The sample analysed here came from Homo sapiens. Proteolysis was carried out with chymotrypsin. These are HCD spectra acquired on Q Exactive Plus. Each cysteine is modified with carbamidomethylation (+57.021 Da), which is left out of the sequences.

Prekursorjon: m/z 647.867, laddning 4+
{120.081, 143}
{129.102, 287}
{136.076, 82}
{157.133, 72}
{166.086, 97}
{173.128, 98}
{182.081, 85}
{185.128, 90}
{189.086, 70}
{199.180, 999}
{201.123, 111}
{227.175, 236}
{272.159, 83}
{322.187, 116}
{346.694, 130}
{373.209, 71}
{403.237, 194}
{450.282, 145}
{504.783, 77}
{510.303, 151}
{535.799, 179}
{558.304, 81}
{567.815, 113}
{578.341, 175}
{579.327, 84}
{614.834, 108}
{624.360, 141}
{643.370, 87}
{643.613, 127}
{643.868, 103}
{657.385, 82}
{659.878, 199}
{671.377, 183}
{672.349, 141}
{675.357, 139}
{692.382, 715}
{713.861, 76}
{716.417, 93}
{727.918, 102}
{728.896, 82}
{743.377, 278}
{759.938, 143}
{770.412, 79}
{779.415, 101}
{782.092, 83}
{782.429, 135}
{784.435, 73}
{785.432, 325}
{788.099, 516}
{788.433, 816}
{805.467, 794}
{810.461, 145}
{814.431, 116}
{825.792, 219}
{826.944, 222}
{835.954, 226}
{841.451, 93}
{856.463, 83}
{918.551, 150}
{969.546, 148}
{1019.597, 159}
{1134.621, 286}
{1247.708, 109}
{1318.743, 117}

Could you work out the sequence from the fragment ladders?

Neutral mass 2587.439 Da (precursor m/z 647.867, 4+).

y ladder, starting at 19.018 for water plus a proton, read from the C-terminus:
y1 166.086: +147.068 = F
y2 322.187: +156.101 = R
y3 450.282: +128.095 = K
y4 578.341: +128.059 = Q
y5 692.382: +114.041 = N
y6 805.467: +113.085 = L/I
y7 918.551: +113.084 = L/I
y8 1019.597: +101.046 = T
y9 1134.621: +115.024 = D
y10 1247.708: +113.087 = L/I
y11 1318.743: +71.035 = A
The gap from the last y ion to the whole peptide (MH+) is 1269.70, which corresponds to an unresolved gap

b ions: N-terminus first, starting mass one proton (1.007):
b2 227.175: +226.168 = a gap consistent with L/I + L/I
b? 784.435: +557.260 = an unresolved gap
b? 841.451: +57.016 = G
b? 969.546: +128.095 = K

Joining the ladders at b 969.546 and y 1318.743: 301.16 = an unresolved gap

Reading, N- to C-terminus: [226.168][557.260]GK[301.16]ALDTLLNQKRF (unresolved stretches are given as masses). Mass does not tell L from I, so L stands for either.

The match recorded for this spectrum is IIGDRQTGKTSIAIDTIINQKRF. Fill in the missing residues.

- II: calculated 226.168, observed 226.168
- GDRQT: calculated 557.256, observed 557.260
- TSI: calculated 301.164, observed 301.16
Total: 2587.445 Da calculated, 2587.439 Da from the precursor.

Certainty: 0.99
Peak labels: {"120.081": "Imm-F", "157.133": "int IA-CO", "166.086": "y1", "173.128": "int SI-CO", "185.128": "int IA", "189.086": "int TS", "199.180": "a2", "201.123": "int SI", "227.175": "b2", "272.159": "int SIA", "322.187": "y2", "346.694": "y5++", "373.209": "int TSIA", "403.237": "y6++", "450.282": "y3", "510.303": "y8++", "535.799": "b10++", "567.815": "y9++", "578.341": "y4", "624.360": "y10++", "643.370": "precursor-H2O++++", "643.613": "precursor-NH3++++", "643.868": "precursor-NH3++++ 13C", "659.878": "y11++", "671.377": "b13++", "675.357": "y5-NH3", "692.382": "y5", "716.417": "y12++", "727.918": "b14++", "759.938": "y13++", "784.435": "b7", "785.432": "b15++", "788.099": "y21+++", "788.433": "y6-NH3", "805.467": "y6", "810.461": "y14++", "825.792": "y22+++", "826.944": "b16-H2O++", "835.954": "b16++", "841.451": "b8", "918.551": "y7", "969.546": "b9", "1019.597": "y8", "1134.621": "y9", "1247.708": "y10", "1318.743": "y11"}